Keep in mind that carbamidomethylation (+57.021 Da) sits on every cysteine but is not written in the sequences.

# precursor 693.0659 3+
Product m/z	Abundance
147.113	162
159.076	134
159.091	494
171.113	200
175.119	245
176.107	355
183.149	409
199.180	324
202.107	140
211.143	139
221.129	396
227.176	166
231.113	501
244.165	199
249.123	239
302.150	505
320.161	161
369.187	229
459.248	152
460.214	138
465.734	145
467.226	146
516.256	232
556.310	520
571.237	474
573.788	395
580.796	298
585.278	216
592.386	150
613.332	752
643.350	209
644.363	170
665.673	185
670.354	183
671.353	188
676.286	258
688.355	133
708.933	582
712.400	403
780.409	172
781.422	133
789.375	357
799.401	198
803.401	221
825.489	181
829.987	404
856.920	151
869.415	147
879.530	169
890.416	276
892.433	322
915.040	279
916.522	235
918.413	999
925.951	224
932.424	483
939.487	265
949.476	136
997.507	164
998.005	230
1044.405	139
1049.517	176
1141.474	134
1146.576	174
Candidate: FTAVGANPPKGVIIVGPPGTGK - 0.90
Modified residues: none
Molecular formula: C96H157N25O26
Monoisotopic mass: 2076.1732 Da
Source protein: ATP-dependent zinc metalloprotease FtsH (ftsH, D1J722)
Taxon: Ectocarpus siliculosus
Specificity: one end was not made by the enzyme
Residues the ladder does not order: F1-T2, G5-N7, P8-I13, P17-G21
Assignments: y1 147.113, a2 221.129, b2-H2O 231.113, b2 249.123, b3-H2O 302.150, b3 320.161, y6 556.310, internal PPKGVI 592.386, y7 613.332, y15(2+) 708.933, y8 712.400, y9 825.489, y18(2+) 829.987, y19(2+) 879.530, y20(2+) 915.040

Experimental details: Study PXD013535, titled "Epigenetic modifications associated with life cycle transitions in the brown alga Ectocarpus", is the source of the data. Organism of origin: Ectocarpus siliculosus. The sample: strain: Ec32; material: histones from isolated nuclei; extract: acid-extracted histones, SDS-PAGE gel band, protease digest. The digesting enzyme was trypsin. Acquired on Q Exactive HF-X with HCD.